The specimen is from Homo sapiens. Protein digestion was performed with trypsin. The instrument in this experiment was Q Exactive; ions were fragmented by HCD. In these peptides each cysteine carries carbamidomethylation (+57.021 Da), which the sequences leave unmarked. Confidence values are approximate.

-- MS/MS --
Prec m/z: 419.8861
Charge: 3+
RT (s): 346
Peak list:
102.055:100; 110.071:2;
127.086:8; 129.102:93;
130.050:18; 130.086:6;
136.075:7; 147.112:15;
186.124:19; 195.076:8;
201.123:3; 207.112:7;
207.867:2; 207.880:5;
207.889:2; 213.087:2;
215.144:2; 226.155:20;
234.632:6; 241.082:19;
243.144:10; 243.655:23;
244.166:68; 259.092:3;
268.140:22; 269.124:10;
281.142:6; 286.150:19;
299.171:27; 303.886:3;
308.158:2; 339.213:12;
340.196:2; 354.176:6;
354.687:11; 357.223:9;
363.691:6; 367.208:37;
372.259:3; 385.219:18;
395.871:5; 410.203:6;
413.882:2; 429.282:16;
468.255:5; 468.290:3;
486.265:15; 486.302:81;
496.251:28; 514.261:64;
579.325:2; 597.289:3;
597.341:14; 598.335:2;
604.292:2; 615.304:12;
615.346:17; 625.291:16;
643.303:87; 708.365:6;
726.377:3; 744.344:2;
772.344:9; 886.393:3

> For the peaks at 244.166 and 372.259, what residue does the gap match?
Here the gap is 128.093, a match for lysine (K) with its residue mass of 128.095.

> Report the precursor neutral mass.
Multiplying (m/z − 1.00728) by 3 gives a neutral mass of 1256.636 Da.

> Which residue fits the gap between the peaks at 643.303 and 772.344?
Observed 129.041, residue mass 129.043, matched to glutamate (E).

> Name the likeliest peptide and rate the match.
ERVEEEGGKPK
Confidence: high

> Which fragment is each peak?
a1	102.055
y1-H2O	129.102
y1-NH3	130.086
y1	147.112
internal GK	186.124
y4²⁺	215.144
y2-H2O	226.155
internal EE-H2O	241.082
internal GGK	243.144
y5²⁺	243.655
y2	244.166
internal EE	259.092
b2-H2O	268.140
b2-NH3	269.124
b2	286.150
y6-H2O²⁺	299.171
internal GGKP	340.196
a3	357.223
y7-H2O²⁺	363.691
b3-H2O	367.208
y3	372.259
b3	385.219
p-H2O³⁺	413.882
y4	429.282
a4	486.265
y5	486.302
b4-H2O	496.251
b4	514.261
a5	615.304
y6	615.346
b5-H2O	625.291
b5	643.303
y7-H2O	726.377
b6	772.344
b8	886.393

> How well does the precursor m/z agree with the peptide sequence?
theoretical_mz=419.8860; error=+0.3 ppm.

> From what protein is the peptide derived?
Myosin light chain kinase 3 (MYLK3, Q32MK0), residues 162 to 172.

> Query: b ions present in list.
b2, b3, b4, b5, b6 and b8.